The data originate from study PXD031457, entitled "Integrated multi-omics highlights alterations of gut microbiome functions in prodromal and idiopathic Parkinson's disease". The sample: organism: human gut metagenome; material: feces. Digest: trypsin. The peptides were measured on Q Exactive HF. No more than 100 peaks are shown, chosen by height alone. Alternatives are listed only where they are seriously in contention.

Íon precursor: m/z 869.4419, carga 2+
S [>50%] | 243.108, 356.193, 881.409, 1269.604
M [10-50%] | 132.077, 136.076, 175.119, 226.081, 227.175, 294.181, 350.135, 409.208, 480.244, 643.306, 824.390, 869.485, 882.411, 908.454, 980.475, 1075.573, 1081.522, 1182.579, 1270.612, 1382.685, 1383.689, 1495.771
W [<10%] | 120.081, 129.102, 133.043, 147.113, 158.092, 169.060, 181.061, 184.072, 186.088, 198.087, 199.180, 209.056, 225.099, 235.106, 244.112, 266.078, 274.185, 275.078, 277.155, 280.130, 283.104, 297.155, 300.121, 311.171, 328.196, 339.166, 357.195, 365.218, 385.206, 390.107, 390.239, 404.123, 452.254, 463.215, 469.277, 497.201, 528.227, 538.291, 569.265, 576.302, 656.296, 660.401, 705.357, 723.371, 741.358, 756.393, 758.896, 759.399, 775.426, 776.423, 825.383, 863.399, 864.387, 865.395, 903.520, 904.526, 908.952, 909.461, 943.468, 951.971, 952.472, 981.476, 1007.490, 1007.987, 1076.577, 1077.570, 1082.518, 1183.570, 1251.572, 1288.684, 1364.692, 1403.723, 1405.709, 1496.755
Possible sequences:
- NQIISTTVGPASGYSSR (99%)
Modified residues: none | Chemical formula: C73H120N22O27 | Error: -0.0 ppm | Intensity explained: 63% | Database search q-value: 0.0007
Peak identities: 243.108 -> b2; 881.409 -> y9; 356.193 -> b3; 1269.604 -> y13; 1382.685 -> y14; 1270.612 -> y13 13C; 980.475 -> y10; 824.390 -> y8; 1383.689 -> y14 13C; 1081.522 -> y11; 227.175 -> internal II; 226.081 -> b2-NH3; 1182.579 -> y12; 882.411 -> y9 13C; 175.119 -> y1; 136.076 -> immonium Y; 1495.771 -> y15; 199.180 -> internal II-CO; 825.383 -> y8 13C; 1496.755 -> y15 13C; 469.277 -> b4; 981.476 -> y10 13C; 1082.518 -> y11 13C; 158.092 -> y1-NH3; 1183.570 -> y12 13C; 357.195 -> b3 13C; 864.387 -> y9-NH3; 339.166 -> b3-NH3; 569.265 -> y5; 244.112 -> b2 13C; 1364.692 -> y14-H2O; 865.395 -> y9-NH3 13C; 656.296 -> y6; 863.399 -> y9-H2O; 452.254 -> b4-NH3; 225.099 -> b2-H2O; 328.196 -> a3; 538.291 -> b5-H2O